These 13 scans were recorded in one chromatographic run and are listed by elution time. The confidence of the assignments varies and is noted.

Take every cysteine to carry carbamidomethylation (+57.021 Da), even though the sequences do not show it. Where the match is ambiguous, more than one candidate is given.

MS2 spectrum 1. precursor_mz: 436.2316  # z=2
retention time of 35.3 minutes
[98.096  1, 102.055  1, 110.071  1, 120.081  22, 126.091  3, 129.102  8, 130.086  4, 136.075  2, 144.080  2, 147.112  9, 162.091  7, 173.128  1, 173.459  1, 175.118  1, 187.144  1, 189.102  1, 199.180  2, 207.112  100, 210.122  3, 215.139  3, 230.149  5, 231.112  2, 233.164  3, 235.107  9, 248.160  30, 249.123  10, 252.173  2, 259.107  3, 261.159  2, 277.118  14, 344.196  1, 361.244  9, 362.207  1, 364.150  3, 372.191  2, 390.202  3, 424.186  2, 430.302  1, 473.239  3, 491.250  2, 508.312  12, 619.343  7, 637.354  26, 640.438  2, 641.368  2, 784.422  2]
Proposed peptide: SFEFITK
Match confidence: high, 99%
Could also be: none
Identified fragments: Imm-E = 102.055 | Imm-F = 120.081 | y1-18 = 129.102 | y1-17 = 130.086 | y1 = 147.112 | IT-28 internal = 187.144 | a2 = 207.112 | IT internal = 215.139 | y2-18 = 230.149 | FI-28 internal = 233.164 | b2 = 235.107 | y2 = 248.160 | FE-28 internal = 249.123 | FE-18 internal = 259.107 | FI internal = 261.159 | FE internal = 277.118 | FIT-18 internal = 344.196 | y3 = 361.244 | FIT internal = 362.207 | b3 = 364.150 | EFI-18 internal = 372.191 | EFI internal = 390.202 | FEF internal = 424.186 | EFIT internal = 491.250 | y4 = 508.312 | y5-18 = 619.343 | y5 = 637.354 | y6 = 784.422

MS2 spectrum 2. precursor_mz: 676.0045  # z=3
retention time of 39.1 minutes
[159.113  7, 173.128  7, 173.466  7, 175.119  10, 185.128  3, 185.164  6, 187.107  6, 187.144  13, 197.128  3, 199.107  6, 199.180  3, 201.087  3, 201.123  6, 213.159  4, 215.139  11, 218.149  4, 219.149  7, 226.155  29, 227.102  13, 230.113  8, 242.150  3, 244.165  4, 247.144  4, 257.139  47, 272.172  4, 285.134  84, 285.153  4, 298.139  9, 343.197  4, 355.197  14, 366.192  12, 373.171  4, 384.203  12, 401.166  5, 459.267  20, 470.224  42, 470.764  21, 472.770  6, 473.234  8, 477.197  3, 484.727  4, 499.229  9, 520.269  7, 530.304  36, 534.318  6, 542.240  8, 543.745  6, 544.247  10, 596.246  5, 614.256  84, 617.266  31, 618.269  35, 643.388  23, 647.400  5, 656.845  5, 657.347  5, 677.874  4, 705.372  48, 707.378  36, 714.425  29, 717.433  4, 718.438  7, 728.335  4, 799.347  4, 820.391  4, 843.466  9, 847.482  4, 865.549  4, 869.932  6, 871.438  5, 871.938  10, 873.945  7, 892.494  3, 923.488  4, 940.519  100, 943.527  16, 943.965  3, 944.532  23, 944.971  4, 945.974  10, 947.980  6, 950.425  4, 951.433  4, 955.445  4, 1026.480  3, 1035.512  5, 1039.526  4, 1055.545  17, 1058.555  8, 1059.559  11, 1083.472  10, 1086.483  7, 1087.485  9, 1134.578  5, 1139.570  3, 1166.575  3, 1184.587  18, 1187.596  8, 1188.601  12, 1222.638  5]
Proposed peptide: HFVDDPKEDPEALAGNLR at M+3
Match confidence: high, 99%
Could also be: none
Identified fragments: y1 = 175.119 | AL internal = 185.128 | PE-28 internal = 199.107 | EA internal = 201.087 | FV-28 internal = 219.149 | PK internal = 226.155 | PE internal = 227.102 | LAG internal = 242.150 | FV internal = 247.144 | a2 = 257.139 | b2 = 285.134 | GNL internal = 285.153 | PEA internal = 298.139 | PKE internal = 355.197 | b3-18 = 366.192 | KED internal = 373.171 | b3 = 384.203 | y4 = 459.267 | DPKE internal = 470.224 | y9^2 = 470.764 | FVDD internal = 477.197 | b8^2 = 484.727 | b4 = 499.229 | y5 = 530.304 | b9^2 = 542.240 | b5-18 = 596.246 | b5 = 614.256 | y6 = 643.388 | y12^2 = 656.845 | y12^2 13C = 657.347 | y13^2 = 705.372 | y7 = 714.425 | y15^2 = 820.391 | y8 = 843.466 | y16^2 = 869.932 | y9-17 = 923.488 | y9 = 940.519 | y10 = 1055.545 | b9 = 1083.472 | y11-18 = 1166.575 | y11 = 1184.587

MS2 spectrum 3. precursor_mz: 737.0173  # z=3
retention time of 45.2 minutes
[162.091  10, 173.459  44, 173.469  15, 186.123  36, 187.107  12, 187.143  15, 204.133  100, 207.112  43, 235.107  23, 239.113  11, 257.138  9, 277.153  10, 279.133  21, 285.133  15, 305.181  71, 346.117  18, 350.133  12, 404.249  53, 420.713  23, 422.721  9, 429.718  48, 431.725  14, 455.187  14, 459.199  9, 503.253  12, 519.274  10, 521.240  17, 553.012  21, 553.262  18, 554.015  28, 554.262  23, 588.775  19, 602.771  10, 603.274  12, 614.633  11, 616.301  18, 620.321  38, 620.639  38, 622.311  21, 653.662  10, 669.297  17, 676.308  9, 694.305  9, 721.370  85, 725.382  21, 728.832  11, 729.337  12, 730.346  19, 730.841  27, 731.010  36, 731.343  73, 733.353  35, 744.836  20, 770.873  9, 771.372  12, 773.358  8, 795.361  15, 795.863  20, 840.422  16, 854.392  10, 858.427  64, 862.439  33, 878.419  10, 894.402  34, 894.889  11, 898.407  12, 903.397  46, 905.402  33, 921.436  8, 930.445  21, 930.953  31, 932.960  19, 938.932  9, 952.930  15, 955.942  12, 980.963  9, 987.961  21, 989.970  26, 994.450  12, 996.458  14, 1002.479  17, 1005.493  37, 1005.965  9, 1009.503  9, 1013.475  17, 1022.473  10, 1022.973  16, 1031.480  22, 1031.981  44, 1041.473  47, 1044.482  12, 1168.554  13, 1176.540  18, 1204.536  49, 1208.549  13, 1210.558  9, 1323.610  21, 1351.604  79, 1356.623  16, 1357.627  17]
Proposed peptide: FSDYRPQFYFHTTDVTGK
Match confidence: high, 99%
Could also be: none
Peptide ends: one end was not made by the enzyme
Identified fragments: y2-18 = 186.123 | y2-17 = 187.107 | y2 = 204.133 | a2 = 207.112 | b2 = 235.107 | HT internal = 239.113 | FH-28 internal = 257.138 | FH internal = 285.133 | y3 = 305.181 | b3 = 350.133 | y4 = 404.249 | y8-18^2 = 420.713 | y8^2 = 429.718 | HTTD internal = 455.187 | y9^2 = 503.253 | y5 = 519.274 | b8^2 = 521.240 | b9^2 = 602.771 | b9^2 13C = 603.274 | y6 = 620.321 | y15^3 = 620.639 | b5 = 669.297 | b10^2 = 676.308 | y7 = 721.370 | p-18^3 = 731.010 | p-17^3 = 731.343 | b11^2 = 744.836 | y13^2 = 770.873 | y13^2 13C = 771.372 | b12^2 = 795.361 | b12^2 13C = 795.863 | y8-18 = 840.422 | y8 = 858.427 | b7 = 894.402 | b14-17^2 = 894.889 | b14^2 = 903.397 | y15^2 = 930.445 | y15^2 13C = 930.953 | b15^2 = 952.930 | y16^2 = 987.961 | b16-18^2 = 994.450 | y9 = 1005.493 | a8 = 1013.475 | y17-18^2 = 1022.473 | y17-18^2 13C = 1022.973 | y17^2 = 1031.480 | y17^2 13C = 1031.981 | b8 = 1041.473 | y10 = 1168.554 | a9 = 1176.540 | b9 = 1204.536 | a10 = 1323.610 | b10 = 1351.604

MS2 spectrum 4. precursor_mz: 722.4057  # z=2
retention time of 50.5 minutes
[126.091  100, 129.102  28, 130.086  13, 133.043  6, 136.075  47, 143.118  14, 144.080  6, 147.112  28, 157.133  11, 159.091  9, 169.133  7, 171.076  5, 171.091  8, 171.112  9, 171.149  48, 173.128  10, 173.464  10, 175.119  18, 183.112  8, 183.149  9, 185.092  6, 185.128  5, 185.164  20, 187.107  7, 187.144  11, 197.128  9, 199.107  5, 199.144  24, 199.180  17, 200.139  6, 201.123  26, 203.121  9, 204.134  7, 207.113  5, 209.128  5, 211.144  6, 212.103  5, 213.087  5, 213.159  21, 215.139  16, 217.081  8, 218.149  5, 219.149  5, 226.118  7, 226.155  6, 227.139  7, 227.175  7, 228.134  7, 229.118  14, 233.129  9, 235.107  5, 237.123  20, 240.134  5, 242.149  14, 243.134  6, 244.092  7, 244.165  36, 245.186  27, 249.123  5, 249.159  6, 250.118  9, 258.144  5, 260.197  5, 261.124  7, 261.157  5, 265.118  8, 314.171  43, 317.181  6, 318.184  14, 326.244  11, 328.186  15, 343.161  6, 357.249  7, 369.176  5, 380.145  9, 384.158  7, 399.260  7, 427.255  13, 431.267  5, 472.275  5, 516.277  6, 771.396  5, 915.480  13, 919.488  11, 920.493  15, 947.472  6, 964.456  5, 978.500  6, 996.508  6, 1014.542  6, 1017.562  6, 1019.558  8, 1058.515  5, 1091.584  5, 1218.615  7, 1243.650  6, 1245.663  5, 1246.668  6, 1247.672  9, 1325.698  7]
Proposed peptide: VVDLVSEQVDLPK at M+3
Match confidence: high, 99%
Could also be: none
Identified fragments: y1-18 = 129.102 | y1-17 = 130.086 | y1 = 147.112 | a2 = 171.149 | b2 = 199.144 | y2-18 = 226.155 | y2-17 = 227.139 | y2 = 244.165 | b3 = 314.171 | VDL internal = 328.186 | QVD internal = 343.161 | y3 = 357.249 | a4 = 399.260 | b4 = 427.255 | y4 = 472.275 | y8 = 915.480 | y9 = 1014.542

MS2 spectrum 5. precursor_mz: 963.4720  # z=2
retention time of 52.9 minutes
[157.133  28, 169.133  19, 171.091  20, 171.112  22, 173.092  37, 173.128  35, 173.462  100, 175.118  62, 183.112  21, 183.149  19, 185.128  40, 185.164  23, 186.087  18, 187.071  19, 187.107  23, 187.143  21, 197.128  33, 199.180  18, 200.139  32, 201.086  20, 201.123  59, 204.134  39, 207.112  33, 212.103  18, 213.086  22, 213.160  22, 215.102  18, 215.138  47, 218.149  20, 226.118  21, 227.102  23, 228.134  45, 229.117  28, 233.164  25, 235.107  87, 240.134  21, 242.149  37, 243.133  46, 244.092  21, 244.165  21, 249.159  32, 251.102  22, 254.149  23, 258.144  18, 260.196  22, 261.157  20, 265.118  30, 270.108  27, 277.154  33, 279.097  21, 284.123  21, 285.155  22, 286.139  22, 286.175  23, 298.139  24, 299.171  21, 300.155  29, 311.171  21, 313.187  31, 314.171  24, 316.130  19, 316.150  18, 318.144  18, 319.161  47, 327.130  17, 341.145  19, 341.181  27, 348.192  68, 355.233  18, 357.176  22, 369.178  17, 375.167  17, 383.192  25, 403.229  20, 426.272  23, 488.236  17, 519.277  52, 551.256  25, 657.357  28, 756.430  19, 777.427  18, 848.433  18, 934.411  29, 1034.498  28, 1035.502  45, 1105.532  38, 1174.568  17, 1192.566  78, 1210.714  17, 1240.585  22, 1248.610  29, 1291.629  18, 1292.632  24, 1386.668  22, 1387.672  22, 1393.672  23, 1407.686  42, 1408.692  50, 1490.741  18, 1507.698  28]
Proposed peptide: not identified

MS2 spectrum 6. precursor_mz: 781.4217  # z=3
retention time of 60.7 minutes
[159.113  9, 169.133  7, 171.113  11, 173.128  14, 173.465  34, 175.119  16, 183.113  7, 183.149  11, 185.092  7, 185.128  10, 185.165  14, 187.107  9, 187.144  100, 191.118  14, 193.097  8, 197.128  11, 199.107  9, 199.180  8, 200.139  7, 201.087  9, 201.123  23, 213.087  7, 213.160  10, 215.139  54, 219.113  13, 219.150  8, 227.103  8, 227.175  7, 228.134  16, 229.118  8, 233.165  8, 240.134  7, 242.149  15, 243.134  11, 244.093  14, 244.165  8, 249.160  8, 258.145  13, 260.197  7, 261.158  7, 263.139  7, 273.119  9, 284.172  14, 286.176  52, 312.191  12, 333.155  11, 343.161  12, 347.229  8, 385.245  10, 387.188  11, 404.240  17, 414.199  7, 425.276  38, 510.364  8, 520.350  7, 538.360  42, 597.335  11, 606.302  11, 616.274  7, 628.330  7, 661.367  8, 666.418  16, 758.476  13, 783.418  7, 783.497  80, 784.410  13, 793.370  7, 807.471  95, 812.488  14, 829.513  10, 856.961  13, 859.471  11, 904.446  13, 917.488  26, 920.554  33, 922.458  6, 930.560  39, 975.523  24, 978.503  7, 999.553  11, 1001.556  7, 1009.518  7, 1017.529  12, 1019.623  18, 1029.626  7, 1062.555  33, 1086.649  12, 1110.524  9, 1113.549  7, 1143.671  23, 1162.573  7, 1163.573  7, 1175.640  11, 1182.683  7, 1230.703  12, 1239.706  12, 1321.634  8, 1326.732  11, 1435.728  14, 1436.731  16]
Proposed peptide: TIAVQDPTSTSGYVLPIAELHK at M+2
Match confidence: high, 99%
Could also be: none
Identified fragments: a2 = 187.144 | b2-18 = 197.128 | b2 = 215.139 | y2 = 284.172 | b3 = 286.176 | VQD internal = 343.161 | b4 = 385.245 | PTST internal = 387.188 | y7^2 = 404.240 | AVQD internal = 414.199 | y5 = 597.335 | b6 = 628.330 | PIAELH internal = 661.367 | y7 = 807.471 | y16^2 = 856.961 | y8 = 920.554 | y18^2 = 978.503 | y9 = 1019.623 | y10 = 1182.683 | y11 = 1239.706 | b13 = 1321.634 | y12 = 1326.732

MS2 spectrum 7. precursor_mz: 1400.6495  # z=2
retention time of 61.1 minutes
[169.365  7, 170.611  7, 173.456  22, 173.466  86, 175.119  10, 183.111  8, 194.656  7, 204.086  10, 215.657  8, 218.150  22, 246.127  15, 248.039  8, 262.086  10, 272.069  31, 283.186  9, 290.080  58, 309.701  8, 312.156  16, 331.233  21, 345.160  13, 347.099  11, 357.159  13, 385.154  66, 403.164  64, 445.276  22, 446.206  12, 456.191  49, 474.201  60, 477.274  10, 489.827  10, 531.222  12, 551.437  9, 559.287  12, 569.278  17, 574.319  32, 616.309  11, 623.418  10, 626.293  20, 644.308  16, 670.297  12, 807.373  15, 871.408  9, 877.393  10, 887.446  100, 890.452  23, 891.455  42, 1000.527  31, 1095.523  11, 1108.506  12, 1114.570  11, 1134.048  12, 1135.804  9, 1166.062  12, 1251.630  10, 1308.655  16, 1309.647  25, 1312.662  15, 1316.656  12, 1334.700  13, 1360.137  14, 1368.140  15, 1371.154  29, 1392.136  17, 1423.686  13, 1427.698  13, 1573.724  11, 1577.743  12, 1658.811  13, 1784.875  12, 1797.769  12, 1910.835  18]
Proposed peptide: ECIALGYSSVM[+15.9949]FDGHNLPTDENLAK at M+3
Match confidence: high, 99%
Could also be: none
Identified fragments: y2 = 218.150 | a2 = 262.086 | b2-18 = 272.069 | b2 = 290.080 | y3 = 331.233 | CIA internal = 345.160 | b3-18 = 385.154 | b3 = 403.164 | y4 = 445.276 | a4 = 446.206 | b4-18 = 456.191 | b4 = 474.201 | b5-18 = 569.278 | y5 = 574.319 | a6 = 616.309 | b6-18 = 626.293 | b6 = 644.308 | b7 = 807.373 | y8 = 887.446 | y9 = 1000.527 | y10 = 1114.570 | y11 = 1251.630 | y12 = 1308.655 | y12 13C = 1309.647 | y13 = 1423.686 | b16 = 1797.769 | b17 = 1910.835

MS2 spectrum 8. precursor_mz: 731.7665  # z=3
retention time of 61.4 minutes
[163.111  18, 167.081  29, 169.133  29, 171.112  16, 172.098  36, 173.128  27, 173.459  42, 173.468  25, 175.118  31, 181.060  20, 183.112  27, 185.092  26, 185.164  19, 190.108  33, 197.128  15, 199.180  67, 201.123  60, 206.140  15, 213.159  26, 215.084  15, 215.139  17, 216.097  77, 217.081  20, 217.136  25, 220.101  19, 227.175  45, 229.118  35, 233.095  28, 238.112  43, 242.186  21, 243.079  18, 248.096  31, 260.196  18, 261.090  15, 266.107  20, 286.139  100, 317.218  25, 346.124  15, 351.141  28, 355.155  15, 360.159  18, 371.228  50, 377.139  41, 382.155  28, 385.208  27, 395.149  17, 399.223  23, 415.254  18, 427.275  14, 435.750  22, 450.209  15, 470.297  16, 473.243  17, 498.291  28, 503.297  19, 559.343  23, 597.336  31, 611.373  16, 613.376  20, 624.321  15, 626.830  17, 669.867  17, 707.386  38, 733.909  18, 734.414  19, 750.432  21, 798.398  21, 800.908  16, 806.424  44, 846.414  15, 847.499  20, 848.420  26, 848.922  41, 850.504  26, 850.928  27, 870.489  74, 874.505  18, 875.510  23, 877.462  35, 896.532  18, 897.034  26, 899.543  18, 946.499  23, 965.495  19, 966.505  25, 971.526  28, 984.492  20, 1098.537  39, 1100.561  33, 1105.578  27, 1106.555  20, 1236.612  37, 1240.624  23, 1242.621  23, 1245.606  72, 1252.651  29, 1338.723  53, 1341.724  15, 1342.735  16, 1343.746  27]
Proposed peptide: IGDIVLIKPGSQVPVDGEIIK at M+3
Match confidence: high, 99%
Could also be: none
Identified fragments: b2 = 171.112 | y2-18 = 242.186 | y2 = 260.196 | b3 = 286.139 | a4 = 371.228 | b4 = 399.223 | y8^2 = 435.750 | a5 = 470.297 | b5 = 498.291 | y5 = 559.343 | b6 = 611.373 | y13^2 = 669.867 | y14^2 = 733.909 | y14^2 13C = 734.414 | y8 = 870.489 | y17^2 = 896.532 | y17^2 13C = 897.034 | y13 = 1338.723

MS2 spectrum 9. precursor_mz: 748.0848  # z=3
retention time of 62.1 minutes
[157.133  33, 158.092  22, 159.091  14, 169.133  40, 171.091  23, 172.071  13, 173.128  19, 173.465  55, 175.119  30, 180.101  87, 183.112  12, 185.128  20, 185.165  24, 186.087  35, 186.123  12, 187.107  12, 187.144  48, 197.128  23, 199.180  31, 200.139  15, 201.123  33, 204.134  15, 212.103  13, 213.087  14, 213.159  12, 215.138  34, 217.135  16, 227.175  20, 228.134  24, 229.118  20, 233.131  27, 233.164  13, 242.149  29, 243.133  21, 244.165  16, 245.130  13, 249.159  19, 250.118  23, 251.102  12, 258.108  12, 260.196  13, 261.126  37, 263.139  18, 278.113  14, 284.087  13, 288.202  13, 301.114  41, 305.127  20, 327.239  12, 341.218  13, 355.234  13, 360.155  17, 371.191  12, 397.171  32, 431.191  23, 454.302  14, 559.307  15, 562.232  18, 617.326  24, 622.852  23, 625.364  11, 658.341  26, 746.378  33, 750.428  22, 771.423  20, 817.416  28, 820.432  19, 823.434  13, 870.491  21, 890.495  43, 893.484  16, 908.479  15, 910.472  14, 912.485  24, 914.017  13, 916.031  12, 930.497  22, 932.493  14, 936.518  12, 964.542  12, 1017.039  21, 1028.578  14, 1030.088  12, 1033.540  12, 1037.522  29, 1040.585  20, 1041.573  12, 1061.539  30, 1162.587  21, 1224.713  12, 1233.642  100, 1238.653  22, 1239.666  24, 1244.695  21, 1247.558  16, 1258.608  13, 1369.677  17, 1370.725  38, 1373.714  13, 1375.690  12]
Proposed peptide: NADLNQLVKPGDKFEALVLR at M+2
Match confidence: low, 60%
Could also be: none
Identified fragments: a2 = 158.092 | y1 = 175.119 | b2 = 186.087 | b3-17 = 284.087 | y2 = 288.202 | b3 = 301.114 | b4-17 = 397.171 | y11^2 = 622.852 | y11 = 1244.695

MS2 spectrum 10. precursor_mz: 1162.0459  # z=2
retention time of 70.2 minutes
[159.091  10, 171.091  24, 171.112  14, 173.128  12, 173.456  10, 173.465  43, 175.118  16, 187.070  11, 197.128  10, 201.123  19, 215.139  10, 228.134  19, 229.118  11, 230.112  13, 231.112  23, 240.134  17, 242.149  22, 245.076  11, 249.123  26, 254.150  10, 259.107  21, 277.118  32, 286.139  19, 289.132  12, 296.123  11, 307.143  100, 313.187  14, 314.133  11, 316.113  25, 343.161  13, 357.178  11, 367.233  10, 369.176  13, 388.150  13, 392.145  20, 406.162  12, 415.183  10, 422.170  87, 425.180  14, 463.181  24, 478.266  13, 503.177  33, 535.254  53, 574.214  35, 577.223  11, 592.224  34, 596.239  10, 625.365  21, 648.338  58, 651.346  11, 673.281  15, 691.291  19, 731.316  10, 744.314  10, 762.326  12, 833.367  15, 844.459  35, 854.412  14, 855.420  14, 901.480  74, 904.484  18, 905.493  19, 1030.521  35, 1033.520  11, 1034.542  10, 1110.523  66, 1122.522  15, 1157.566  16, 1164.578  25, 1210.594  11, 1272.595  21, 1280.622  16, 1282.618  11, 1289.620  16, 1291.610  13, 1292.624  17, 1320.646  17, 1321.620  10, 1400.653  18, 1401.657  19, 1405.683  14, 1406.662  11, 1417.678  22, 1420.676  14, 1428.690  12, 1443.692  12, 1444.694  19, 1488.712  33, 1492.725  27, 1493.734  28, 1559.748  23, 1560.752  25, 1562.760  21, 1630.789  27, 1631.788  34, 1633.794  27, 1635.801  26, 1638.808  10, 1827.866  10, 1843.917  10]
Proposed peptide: EFEDAVAAAQQMEGPVLIDCK at M+2
Match confidence: high, 99%
Could also be: none
Identified fragments: AV internal = 171.112 | DA internal = 187.070 | PV internal = 197.128 | ID-28 internal = 201.123 | ID internal = 229.118 | AVA internal = 242.149 | ED internal = 245.076 | a2 = 249.123 | GPV internal = 254.150 | b2-18 = 259.107 | b2 = 277.118 | DAV internal = 286.139 | y2-18 = 289.132 | y2 = 307.143 | AVAA internal = 313.187 | EDA internal = 316.113 | DAVA internal = 357.178 | GPVL internal = 367.233 | b3-18 = 388.150 | FED internal = 392.145 | b3 = 406.162 | EDAV internal = 415.183 | y3 = 422.170 | FEDA internal = 463.181 | b4-18 = 503.177 | y4 = 535.254 | b5-18 = 574.214 | b5 = 592.224 | y5 = 648.338 | b6-18 = 673.281 | b6 = 691.291 | b7-18 = 744.314 | b7 = 762.326 | b8 = 833.367 | y7 = 844.459 | y8 = 901.480 | y9 = 1030.521 | y11-17 = 1272.595 | y11 = 1289.620 | y12-17 = 1400.653 | y12-17 13C = 1401.657 | y12 = 1417.678 | y13 = 1488.712 | y14 = 1559.748 | y14 13C = 1560.752 | y15 = 1630.789 | y15 13C = 1631.788

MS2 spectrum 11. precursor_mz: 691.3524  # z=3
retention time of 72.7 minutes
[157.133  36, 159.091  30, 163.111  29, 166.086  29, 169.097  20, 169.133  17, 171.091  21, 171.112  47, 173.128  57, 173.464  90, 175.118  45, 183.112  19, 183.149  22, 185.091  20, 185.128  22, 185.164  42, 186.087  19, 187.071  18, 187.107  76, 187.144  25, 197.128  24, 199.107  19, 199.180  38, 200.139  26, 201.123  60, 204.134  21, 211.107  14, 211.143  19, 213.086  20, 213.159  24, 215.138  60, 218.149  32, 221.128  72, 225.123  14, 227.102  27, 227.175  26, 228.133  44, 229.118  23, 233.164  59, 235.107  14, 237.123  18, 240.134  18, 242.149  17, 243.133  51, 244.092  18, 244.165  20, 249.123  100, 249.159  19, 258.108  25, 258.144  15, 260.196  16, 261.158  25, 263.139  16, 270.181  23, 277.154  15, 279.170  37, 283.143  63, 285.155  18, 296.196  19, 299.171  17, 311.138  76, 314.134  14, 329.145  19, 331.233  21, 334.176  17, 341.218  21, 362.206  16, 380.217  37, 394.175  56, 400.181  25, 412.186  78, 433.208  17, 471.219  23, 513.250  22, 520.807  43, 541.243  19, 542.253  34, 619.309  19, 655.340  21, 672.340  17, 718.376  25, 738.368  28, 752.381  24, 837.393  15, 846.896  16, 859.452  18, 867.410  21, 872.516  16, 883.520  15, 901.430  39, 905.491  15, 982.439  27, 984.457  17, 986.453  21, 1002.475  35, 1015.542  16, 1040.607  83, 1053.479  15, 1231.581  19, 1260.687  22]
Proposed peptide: FLGDSVVLANADDYEEALK at M+3
Match confidence: fairly high, 85%
Could also be: none
Identified fragments: a2 = 233.164 | y2 = 260.196 | b2 = 261.158 | y3 = 331.233 | b4 = 433.208 | b6 = 619.309 | b7 = 718.376 | y6 = 752.381 | y7 = 867.410 | y8 = 982.439 | y9 = 1053.479

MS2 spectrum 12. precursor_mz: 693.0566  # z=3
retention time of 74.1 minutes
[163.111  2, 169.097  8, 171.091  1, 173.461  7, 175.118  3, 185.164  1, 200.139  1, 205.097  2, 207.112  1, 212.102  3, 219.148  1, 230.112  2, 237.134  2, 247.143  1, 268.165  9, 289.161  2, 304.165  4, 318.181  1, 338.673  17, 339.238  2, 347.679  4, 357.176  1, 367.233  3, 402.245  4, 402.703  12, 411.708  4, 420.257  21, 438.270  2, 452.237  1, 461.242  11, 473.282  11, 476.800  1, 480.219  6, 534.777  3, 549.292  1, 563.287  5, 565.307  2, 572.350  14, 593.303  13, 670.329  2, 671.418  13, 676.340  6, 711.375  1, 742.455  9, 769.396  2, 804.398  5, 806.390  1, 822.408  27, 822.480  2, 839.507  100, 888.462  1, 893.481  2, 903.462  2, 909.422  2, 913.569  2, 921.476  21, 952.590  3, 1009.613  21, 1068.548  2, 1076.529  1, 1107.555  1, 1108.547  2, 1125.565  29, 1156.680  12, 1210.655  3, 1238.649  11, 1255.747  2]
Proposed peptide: no confident match

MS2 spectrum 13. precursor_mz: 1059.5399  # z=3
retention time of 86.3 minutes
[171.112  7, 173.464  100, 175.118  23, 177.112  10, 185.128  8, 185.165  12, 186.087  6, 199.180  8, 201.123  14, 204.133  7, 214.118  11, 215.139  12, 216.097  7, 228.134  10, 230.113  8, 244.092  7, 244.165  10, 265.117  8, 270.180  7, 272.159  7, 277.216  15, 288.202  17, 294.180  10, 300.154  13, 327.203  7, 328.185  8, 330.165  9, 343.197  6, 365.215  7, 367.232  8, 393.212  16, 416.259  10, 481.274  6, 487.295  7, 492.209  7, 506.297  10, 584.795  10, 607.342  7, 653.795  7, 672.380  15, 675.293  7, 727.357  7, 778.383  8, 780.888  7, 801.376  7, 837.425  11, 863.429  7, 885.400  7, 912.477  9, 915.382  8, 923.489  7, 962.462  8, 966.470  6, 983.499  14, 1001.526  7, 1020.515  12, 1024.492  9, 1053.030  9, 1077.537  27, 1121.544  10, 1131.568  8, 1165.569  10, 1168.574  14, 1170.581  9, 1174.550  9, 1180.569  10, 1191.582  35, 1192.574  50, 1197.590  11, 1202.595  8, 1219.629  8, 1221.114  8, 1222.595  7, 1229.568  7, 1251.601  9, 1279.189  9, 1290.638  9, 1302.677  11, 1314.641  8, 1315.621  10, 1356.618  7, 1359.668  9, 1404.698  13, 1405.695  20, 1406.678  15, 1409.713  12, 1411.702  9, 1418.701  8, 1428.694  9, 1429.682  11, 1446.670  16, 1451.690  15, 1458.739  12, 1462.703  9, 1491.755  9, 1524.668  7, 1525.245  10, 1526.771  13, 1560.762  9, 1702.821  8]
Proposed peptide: QPLALTETEGQYDILVNVNGGGFSGQAGAIR at M+1
Match confidence: fairly high, 90%
Could also be: none
Identified fragments: y1 = 175.118 | y2 = 288.202 | LVN internal = 327.203 | b4-17 = 393.212 | y4 = 416.259 | y5 = 487.295 | b5-17 = 506.297 | b6-17 = 607.342 | y7 = 672.380 | b8-17 = 837.425 | b9-17 = 966.470 | b9 = 983.499 | y11 = 1020.515 | y12 = 1077.537 | b11 = 1168.574 | y13-17 = 1174.550 | y13 = 1191.582 | y14 = 1290.638 | y15 = 1404.698 | y15 13C = 1405.695 | b13 = 1446.670

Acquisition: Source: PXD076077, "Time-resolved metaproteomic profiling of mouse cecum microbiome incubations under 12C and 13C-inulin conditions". Enzyme: trypsin. Instrument used: Orbitrap Fusion. Fragmentation used: HCD.